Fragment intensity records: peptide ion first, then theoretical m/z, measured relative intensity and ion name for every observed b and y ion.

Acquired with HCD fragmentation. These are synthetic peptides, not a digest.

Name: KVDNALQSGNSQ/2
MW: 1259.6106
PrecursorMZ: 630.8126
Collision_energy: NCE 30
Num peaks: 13
147.0764 67 y1
234.1084 100 y2
343.1976 14 b3
492.2049 24 y5
528.2776 28 b5
557.7780 39 b11^2
620.2634 11 y6
641.3617 45 b6
769.4203 57 b7
856.4523 20 b8
913.4738 20 b9
1027.5167 45 b10
1114.5487 31 b11

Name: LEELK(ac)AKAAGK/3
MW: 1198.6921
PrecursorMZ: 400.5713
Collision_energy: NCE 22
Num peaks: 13
147.1128 5 y1
204.1343 3 y2
243.1339 26 b2
346.2085 3 y4
358.2267 9 y7^2
372.1765 3 b3
414.7687 19 y8^2
474.3035 3 y5
479.2900 100 y9^2
543.8113 90 y10^2
545.3406 7 y6
715.4461 5 y7
828.5302 2 y8

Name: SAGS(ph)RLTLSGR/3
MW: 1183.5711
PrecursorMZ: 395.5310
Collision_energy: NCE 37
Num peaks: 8
159.0764 52 b2
175.1190 76 y1
232.1404 22 y2
319.1725 100 y3
401.7483 12 y7^2
432.2565 96 y4
533.3042 92 y5
646.3882 80 y6

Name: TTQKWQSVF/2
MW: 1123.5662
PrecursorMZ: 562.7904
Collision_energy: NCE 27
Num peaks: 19
166.0863 100 y1
203.1026 55 b2
265.1547 29 y2
331.1612 5 b3
352.1867 5 y3
387.2007 7 b6^2
430.7167 49 b7^2
459.2562 7 b4
461.7427 7 y7^2
480.2453 16 y4
512.2665 8 y8^2
645.3355 16 b5
666.3246 4 y5
773.3940 38 b6
794.4196 26 y6
860.4261 87 b7
922.4781 46 y7
959.4945 42 b8
1023.5258 4 y8

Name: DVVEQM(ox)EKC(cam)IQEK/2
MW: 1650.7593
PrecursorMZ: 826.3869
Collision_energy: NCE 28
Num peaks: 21
147.1128 31 y1
215.1026 100 b2
276.1554 54 y2
314.1711 54 b3
404.2140 38 y3
443.2137 23 b4
517.2980 15 y4
571.2722 8 b5
605.2838 23 y9^2
669.8051 54 y10^2
677.3287 38 y5
718.3076 8 b6
719.3392 77 y11^2
768.8735 23 y12^2
805.4236 23 y6
934.4662 23 y7
1081.5016 15 y8
1135.4758 8 b9
1209.5602 8 y9
1248.5599 8 b10
1338.6028 15 y10

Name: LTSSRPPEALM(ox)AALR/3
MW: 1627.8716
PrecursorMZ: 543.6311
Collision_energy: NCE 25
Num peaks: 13
215.1390 13 b2
345.7020 2 y6^2
430.2773 3 y4
470.2484 1 b9^2
494.2682 1 y9^2
542.7946 3 y10^2
545.3042 1 b5
577.3126 5 y5
620.8452 1 y11^2
664.3612 6 y12^2
707.8772 100 y13^2
758.4011 41 y14^2
939.4894 2 b9

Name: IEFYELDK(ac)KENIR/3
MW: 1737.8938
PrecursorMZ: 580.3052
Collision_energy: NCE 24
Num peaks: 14
243.1339 20 b2
390.2024 2 b3
415.2481 3 y6^2
472.7616 1 y7^2
529.3036 5 y8^2
531.2885 1 y4
593.8250 8 y9^2
659.3835 1 y5
675.3566 19 y10^2
748.8908 100 y11^2
813.4121 36 y12^2
829.4890 1 y6
944.5160 1 y7
1057.6000 1 y8

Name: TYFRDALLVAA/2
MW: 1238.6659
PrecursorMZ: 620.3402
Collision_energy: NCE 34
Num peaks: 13
161.0921 33 y2
260.1605 4 y3
265.1183 1 b2
377.6796 3 b6^2
434.2216 4 b7^2
490.7636 3 b8^2
568.2878 3 b4
683.3148 3 b5
754.3519 11 b6
867.4359 63 b7
975.5622 3 y9
980.5200 100 b8
1079.5884 24 b9

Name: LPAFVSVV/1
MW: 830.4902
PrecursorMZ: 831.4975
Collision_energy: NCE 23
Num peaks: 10
211.1441 3 b2
282.1812 6 b3
304.1867 2 y3
403.2551 2 y4
429.2496 34 b4
528.3181 100 b5
550.3235 8 y5
615.3501 41 b6
714.4185 85 b7
718.4134 9 y7

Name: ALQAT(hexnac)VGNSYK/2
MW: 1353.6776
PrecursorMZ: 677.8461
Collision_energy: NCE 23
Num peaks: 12
185.1284 38 b2
310.1761 4 y2
313.1870 65 b3
384.2242 32 b4
397.2082 5 y3
511.2511 13 y4
568.2725 100 y5
585.7855 7 y9^2
667.3409 44 y6
971.4680 12 y7
1042.5051 26 y8
1170.5637 6 y9